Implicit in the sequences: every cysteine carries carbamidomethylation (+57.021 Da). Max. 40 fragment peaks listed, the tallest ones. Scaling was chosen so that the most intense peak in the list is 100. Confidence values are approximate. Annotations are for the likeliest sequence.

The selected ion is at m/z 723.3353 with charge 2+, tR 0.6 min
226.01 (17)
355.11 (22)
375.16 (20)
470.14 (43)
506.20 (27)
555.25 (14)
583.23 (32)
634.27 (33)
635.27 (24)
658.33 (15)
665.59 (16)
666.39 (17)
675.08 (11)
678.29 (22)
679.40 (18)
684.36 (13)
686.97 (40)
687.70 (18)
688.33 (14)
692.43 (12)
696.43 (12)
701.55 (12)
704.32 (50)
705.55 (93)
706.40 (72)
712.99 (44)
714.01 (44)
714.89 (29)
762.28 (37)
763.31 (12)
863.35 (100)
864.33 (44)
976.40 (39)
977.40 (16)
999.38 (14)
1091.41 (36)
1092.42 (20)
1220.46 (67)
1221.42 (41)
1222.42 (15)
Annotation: 375.16 is y3 +AER; 506.20 is y4 +M; 634.27 is y5 +Q; 762.28 is y6 +Q; 863.35 is y7 +T; 976.40 is y8 +I; 1091.41 is y9 +D; 1220.46 is y10 +E; 675.08 is y11²⁺ +Q; 226.01 is b2 +PQ; 355.11 is b3 +E; 470.14 is b4 +D; 583.23 is b5 +I; 684.36 is b6 +T; 555.25 is a5; 763.31 is y6 iso1; 864.33 is y7 iso1; 977.40 is y8 iso1; 1092.42 is y9 iso1; 1221.42 is y10 iso1
Call: PQEDITQQMAER [0.99]
Mods: none
Molecular formula: C58H96N18O23S
Calculated monoisotopic mass: 1444.6616 Da
Matched intensity: 53%
Backbone bonds with an ion: 9 of 11
Order not fixed by the main ion series: A10-R12

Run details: The study profiles the proteome of Salmonella enterica serovar Typhimurium cells infected with the giant phage SPN3US. It compares them with an uninfected culture at 20 minutes post infection. Each sample's gel lane was cut into six slices that were analysed separately. Enzymatic digestion was performed using trypsin. The data come from LTQ Orbitrap Velos. Fragment masses are of low resolution, good to about 0.5 m/z.